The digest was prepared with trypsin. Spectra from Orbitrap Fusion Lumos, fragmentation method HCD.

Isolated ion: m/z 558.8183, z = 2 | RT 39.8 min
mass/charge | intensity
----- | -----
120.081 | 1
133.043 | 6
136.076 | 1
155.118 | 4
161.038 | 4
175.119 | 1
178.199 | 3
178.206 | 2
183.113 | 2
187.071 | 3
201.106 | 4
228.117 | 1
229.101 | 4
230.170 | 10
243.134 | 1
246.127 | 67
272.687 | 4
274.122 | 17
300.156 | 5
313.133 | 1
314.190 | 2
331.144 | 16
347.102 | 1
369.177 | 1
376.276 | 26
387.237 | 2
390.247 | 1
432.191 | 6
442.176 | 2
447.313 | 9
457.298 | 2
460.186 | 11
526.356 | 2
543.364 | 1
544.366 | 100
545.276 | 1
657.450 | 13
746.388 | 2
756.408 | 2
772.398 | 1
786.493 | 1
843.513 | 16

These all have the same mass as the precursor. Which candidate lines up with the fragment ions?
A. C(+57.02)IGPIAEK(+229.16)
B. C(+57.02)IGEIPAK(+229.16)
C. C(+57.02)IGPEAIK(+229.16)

(B)
The matched b and y ions number 5 for A, 9 for B and 5 for C.

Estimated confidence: almost certain, 99%
Ions assigned:
a1	133.043
internal GE	187.071
intact tag	230.170
internal EI	243.134
a2	246.127
b2	274.122
internal IGE	300.156
b3-H2O	313.133
b3	331.144
y1	376.276
a4	432.191
b4-H2O	442.176
y2	447.313
b4	460.186
y3-H2O	526.356
y3	544.366
y4	657.450
y5	786.493
y6	843.513